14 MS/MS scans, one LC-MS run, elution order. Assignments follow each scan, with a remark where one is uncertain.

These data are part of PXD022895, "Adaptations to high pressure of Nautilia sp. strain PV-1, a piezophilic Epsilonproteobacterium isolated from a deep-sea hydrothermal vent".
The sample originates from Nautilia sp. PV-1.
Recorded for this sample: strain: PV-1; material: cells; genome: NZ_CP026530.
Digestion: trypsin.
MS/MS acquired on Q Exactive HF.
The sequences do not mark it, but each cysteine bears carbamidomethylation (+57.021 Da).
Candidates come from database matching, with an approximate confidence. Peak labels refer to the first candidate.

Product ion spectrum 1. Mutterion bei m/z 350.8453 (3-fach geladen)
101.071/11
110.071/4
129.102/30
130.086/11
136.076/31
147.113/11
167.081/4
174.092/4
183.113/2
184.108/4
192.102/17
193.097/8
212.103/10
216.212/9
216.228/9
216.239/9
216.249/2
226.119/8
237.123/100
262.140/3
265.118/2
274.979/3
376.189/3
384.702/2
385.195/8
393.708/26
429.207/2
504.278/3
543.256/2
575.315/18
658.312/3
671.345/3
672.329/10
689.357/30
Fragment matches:
y_1-H2O: 129.102
y_1-NH3: 130.086
Y immonium: 136.076
y_1: 147.113
int. PN-CO: 184.108
int. PN: 212.103
a_2: 237.123
y_2: 262.140
b_2: 265.118
y_7-H2O++: 384.702
y_7-NH3++: 385.195
y_7++: 393.708
int. ANKD: 429.207
y_4: 504.278
y_5: 575.315
y_6-H2O: 671.345
y_6-NH3: 672.329
y_6: 689.357
Interpretation: TYPNANKDK
Probability: 99%
Alternative assignments: none found
Molecular formula: C45H71N13O16
Precursor mass error: -0.1 ppm
Bonds covered: 6 of 8
From protein: Inosine-5'-monophosphate dehydrogenase (guaB, B9L902)
Neutral mass: 1049.514 Da

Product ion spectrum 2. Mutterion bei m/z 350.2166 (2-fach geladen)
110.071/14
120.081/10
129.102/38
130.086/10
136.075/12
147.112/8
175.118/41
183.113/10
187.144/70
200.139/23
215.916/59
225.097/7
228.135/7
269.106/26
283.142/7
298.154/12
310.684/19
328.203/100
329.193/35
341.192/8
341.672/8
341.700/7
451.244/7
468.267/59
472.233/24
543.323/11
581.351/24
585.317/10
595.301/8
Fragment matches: none made
Interpretation: no reliable match
Neutral mass: 698.419 Da

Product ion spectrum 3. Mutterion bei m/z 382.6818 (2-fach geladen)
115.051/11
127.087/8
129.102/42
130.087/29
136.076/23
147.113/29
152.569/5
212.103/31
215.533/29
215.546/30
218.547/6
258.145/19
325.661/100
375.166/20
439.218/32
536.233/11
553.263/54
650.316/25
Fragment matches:
b_2: 115.051
y_1-H2O: 129.102
y_1-NH3: 130.087
Y immonium: 136.076
y_1: 147.113
b_3: 212.103
y_2-H2O: 258.145
y_5++: 325.661
int. PNY: 375.166
y_3: 439.218
y_4-NH3: 536.233
y_4: 553.263
y_5: 650.316
Interpretation: GGPNYEK
Probability: 85%
Alternative assignments: none found
Molecular formula: C33H49N9O12
Precursor mass error: -1.3 ppm
Bonds covered: 4 of 6
From protein: ATP-citrate synthase (ATP-citrate (Pro-S-)-lyase) (NAMH_0713, B9L916)
Neutral mass: 763.349 Da

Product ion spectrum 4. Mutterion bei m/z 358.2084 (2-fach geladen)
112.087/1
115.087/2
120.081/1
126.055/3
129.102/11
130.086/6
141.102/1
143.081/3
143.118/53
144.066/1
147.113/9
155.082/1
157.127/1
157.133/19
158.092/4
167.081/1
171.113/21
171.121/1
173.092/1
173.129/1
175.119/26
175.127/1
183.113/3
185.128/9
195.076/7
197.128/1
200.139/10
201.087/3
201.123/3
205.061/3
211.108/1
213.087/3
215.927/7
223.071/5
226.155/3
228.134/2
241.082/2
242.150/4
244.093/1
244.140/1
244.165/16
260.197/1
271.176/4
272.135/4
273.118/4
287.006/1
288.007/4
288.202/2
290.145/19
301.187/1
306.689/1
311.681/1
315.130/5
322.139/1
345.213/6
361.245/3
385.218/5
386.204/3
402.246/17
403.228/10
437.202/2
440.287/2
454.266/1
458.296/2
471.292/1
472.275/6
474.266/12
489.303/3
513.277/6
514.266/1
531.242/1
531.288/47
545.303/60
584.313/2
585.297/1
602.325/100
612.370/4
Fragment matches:
R-NH3 immonium: 112.087
a_2: 143.118
y_1-NH3: 158.092
b_2: 171.113
y_1: 175.119
b_3: 242.150
y_2-H2O: 272.135
y_2-NH3: 273.118
y_2: 290.145
y_3-H2O: 385.218
y_3-NH3: 386.204
y_3: 403.228
y_4: 474.266
y_5: 545.303
Interpretation: AVAALDR
Probability: 80%
Alternative assignments: none found
Neutral mass: 714.402 Da

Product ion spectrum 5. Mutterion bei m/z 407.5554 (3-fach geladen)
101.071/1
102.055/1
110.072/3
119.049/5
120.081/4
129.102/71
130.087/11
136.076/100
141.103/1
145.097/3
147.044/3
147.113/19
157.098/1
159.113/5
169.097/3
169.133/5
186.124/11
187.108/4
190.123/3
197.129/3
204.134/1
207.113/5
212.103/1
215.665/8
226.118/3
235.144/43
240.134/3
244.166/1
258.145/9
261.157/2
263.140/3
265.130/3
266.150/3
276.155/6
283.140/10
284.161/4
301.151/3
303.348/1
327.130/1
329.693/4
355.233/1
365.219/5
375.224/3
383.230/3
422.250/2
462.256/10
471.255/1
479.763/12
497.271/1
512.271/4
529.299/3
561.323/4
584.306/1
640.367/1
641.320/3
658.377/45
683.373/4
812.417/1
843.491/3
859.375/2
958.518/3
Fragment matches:
E immonium: 102.055
y_1-H2O: 129.102
y_1-NH3: 130.087
Y immonium: 136.076
y_1: 147.113
int. VS-CO: 159.113
int. VS-H2O: 169.097
int. PV-CO: 169.133
int. GK: 186.124
int. VS: 187.108
int. PV: 197.129
a_2: 235.144
y_2-H2O: 258.145
b_2: 263.140
int. PVS-H2O: 266.150
y_2: 276.155
int. PVS: 284.161
int. DGK: 301.151
y_6++: 329.693
y_3: 375.224
int. PVSV: 383.230
y_8++: 422.250
y_4: 462.256
y_9-NH3++: 471.255
y_9++: 479.763
int. PVSVE: 512.271
y_10++: 529.299
y_5: 561.323
y_6-H2O: 640.367
y_6: 658.377
y_8: 843.491
y_9: 958.518
Interpretation: YVDGKPVSVEK
Probability: 99%
Alternative assignments: none found
Molecular formula: C55H89N13O18
Precursor mass error: -0.4 ppm
Bonds covered: 9 of 10
From protein: S-adenosylmethionine synthase (metK, B9L8D3)
Neutral mass: 1219.644 Da

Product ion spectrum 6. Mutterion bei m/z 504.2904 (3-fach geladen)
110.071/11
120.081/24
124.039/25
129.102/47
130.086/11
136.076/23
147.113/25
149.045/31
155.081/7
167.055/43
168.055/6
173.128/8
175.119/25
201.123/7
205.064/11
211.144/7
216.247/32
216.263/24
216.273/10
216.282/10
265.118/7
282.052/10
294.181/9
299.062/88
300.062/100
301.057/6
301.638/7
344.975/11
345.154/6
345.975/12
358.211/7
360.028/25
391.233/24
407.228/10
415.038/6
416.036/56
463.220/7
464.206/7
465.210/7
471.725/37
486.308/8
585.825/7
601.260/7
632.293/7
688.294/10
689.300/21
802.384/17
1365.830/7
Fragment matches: none made
Interpretation: no peptide assigned
Neutral mass: 1509.849 Da

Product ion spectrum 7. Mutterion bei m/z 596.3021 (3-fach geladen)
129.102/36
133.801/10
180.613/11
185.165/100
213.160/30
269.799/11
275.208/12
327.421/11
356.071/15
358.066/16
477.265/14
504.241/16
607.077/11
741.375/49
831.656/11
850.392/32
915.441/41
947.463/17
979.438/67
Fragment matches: none made
Interpretation: no reliable match
Neutral mass: 1785.884 Da

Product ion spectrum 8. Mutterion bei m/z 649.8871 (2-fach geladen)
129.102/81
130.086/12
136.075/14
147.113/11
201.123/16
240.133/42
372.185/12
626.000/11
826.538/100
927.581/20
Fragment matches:
y_1-H2O: 129.102
y_1-NH3: 130.086
y_1: 147.113
y_2-NH3: 201.123
b_2-H2O: 240.133
b_3: 372.185
y_8: 826.538
y_9: 927.581
Interpretation: EKNTPALILTAK
Probability: 90%
Alternative assignments: none found
Molecular formula: C58H103N15O18
Precursor mass error: -0.7 ppm
Bonds covered: 3 of 11
From protein: Response regulator receiver domain protein (NAMH_0250, B9L7R6)
Neutral mass: 1297.760 Da

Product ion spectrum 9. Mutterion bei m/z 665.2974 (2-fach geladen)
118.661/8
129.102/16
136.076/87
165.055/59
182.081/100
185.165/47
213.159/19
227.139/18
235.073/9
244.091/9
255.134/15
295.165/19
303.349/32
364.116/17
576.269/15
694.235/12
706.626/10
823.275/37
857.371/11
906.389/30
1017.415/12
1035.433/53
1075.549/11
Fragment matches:
Y immonium: 136.076
y_1: 182.081
a_2: 185.165
b_2: 213.159
int. SM(ox): 235.073
int. EN: 244.091
y_2: 295.165
int. SM(ox)E: 364.116
b_5: 576.269
b_8: 906.389
b_9-H2O: 1017.415
b_9: 1035.433
Interpretation: IVSM(ox)ESENELY
Probability: 90%
Alternative assignments: none found
Molecular formula: C56H88N12O23S
Precursor mass error: -0.3 ppm
Bonds covered: 5 of 10
From protein: Large ribosomal subunit protein uL16 (rplP, B9L6M6)
Neutral mass: 1328.580 Da

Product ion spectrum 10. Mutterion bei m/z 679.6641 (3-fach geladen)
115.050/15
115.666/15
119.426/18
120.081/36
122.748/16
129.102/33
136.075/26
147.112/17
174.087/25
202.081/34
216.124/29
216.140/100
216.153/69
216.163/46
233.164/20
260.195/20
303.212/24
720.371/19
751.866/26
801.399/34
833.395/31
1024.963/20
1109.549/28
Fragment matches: none made
Interpretation: none found
Neutral mass: 2035.970 Da

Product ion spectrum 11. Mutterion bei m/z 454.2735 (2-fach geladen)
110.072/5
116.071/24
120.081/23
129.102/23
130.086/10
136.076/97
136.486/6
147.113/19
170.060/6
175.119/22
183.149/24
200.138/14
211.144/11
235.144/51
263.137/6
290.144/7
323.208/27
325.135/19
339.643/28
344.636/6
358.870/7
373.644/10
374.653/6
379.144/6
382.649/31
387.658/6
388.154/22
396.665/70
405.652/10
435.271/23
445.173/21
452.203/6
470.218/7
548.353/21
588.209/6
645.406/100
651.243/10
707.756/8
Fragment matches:
F immonium: 120.081
Y immonium: 136.076
y_1: 175.119
int. PL-CO: 183.149
int. PL: 211.144
a_2: 235.144
b_2: 263.137
y_5++: 323.208
y_3: 435.271
y_4: 548.353
y_5: 645.406
Interpretation: VYPLFIR
Probability: 55%
Alternative assignments: none found
Neutral mass: 906.532 Da

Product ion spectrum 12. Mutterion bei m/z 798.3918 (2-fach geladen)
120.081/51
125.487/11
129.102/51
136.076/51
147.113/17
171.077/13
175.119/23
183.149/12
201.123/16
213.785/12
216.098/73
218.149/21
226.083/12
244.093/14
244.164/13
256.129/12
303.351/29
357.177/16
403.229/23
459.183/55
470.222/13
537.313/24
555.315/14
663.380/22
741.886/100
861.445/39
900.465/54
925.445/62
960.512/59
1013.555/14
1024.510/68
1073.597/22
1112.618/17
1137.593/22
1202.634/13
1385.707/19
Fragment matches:
F immonium: 120.081
y_1: 175.119
b_2: 216.098
int. NEL: 357.177
y_3: 403.229
b_4: 459.183
y_5: 663.380
y_7-CH4SO: 861.445
y_7: 925.445
y_8-CH4SO: 960.512
y_8: 1024.510
y_9-CH4SO: 1073.597
y_9: 1137.593
y_10-CH4SO: 1202.634
Interpretation: NTNELVM(ox)DFLVER
Probability: 95%
Alternative assignments: none found
Molecular formula: C68H110N18O24S
Precursor mass error: +1.8 ppm
Bonds covered: 7 of 12
From protein: FAD-dependent oxidoreductase (NAMH_1563, B9L6G4)
Neutral mass: 1594.769 Da

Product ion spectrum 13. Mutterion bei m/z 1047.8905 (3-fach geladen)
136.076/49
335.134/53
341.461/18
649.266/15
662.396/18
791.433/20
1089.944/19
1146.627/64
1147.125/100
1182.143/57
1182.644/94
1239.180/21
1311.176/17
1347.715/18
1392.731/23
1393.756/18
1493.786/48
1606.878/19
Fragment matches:
Y immonium: 136.076
b_3: 335.134
b_6-NH3: 649.266
y_5: 662.396
y_6: 791.433
y_21++: 1146.627
y_21++ 13C: 1147.125
y_22++: 1182.143
y_22++ 13C: 1182.644
y_25++: 1347.715
y_12: 1392.731
y_13: 1493.786
y_14: 1606.878
Interpretation: NGYLM(ox)AIAPTSSISILTGTTQTIEPVYKR
Probability: 90%
Alternative assignments: none found
Molecular formula: C139H229N35O45S
Precursor mass error: +2.2 ppm
Bonds covered: 9 of 28
From protein: Ribonucleoside-diphosphate reductase (NAMH_0403, B9L868)
Neutral mass: 3140.650 Da

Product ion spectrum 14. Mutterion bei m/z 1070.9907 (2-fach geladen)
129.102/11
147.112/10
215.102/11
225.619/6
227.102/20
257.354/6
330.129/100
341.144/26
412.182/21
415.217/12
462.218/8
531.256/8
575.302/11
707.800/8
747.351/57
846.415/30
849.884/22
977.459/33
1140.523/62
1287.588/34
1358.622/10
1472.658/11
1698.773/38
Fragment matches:
y_1-H2O: 129.102
y_1: 147.112
b_2: 215.102
int. PE: 227.102
b_3: 330.129
int. PEN: 341.144
int. PENA: 412.182
y_4: 462.218
y_5: 575.302
y_7: 747.351
y_8: 846.415
y_15++: 849.884
y_9: 977.459
y_10: 1140.523
y_11: 1287.588
y_12: 1358.622
y_13: 1472.658
y_15: 1698.773
Interpretation: VDDLPENAFYMVGDLDEAK
Probability: 99%
Alternative assignments: none found
Molecular formula: C94H141N21O34S
Precursor mass error: -0.1 ppm
Bonds covered: 13 of 18
From protein: ATP synthase subunit beta (atpD, B9L7Y7)
Neutral mass: 2139.967 Da